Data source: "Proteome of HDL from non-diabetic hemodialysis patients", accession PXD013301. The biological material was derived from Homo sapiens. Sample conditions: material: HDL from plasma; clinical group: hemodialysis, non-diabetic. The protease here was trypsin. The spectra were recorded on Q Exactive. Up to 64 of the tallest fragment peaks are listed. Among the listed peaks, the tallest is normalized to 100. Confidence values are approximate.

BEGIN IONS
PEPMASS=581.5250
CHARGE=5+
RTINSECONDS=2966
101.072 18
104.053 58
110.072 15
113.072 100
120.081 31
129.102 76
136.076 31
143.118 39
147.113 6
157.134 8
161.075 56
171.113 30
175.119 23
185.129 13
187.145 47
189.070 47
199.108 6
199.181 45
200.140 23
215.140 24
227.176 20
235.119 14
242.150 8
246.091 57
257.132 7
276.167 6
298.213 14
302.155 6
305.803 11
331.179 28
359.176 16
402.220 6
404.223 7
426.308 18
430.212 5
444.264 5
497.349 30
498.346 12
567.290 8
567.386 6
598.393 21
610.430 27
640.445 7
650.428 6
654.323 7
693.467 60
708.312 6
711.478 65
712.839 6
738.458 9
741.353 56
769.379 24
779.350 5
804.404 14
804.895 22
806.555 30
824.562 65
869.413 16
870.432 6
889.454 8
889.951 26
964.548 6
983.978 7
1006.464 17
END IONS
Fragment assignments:
y1	175.119
y2	276.167
y3	404.223
y4	567.290
y5	654.323
y6	741.353
y7	869.413
y8	1006.464
y11²⁺	712.839
y12²⁺	769.379
y13²⁺	804.895
y15²⁺	889.951
y17²⁺	983.978
b2	200.140
b4	426.308
b5	497.349
b6	610.430
b7	711.478
b8	824.562
b7-H2O	693.467
b8-H2O	806.555
internal LG-CO	143.118
internal IA-CO	157.134
internal GM-CO	161.075
internal LG	171.113
internal IA	185.129
internal LT-CO	187.145
internal GM	189.070
internal LI-CO	199.181
internal LT	215.140
internal LI	227.176
internal GLA	242.150
internal GMG	246.091
internal LIA	298.213
internal LGM	302.155
internal LGMG	359.176
immonium Q	101.072
immonium M	104.053
immonium H	110.072
immonium F	120.081
immonium Y	136.076
Assignment: AKLIALTLLGMGLALFRN(+0.98)HQSSYQTR [0.90]; AKLIALTLLGMGLALFR(+0.98)NHQSSYQTR [0.05]
The peaks do not settle the modification site.
Modifications: deamidation on N18
Elemental formula: C130H215N37O36S
Theoretical neutral mass: 2902.5851 Da
Intensity explained: 75%
Cleavages seen: 19 of 25
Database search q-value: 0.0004
Species: Homo sapiens
Measured neutral mass: 2902.589 Da
Order taken from the database: A1-K2, G10-M11, G12-L13, F16-N18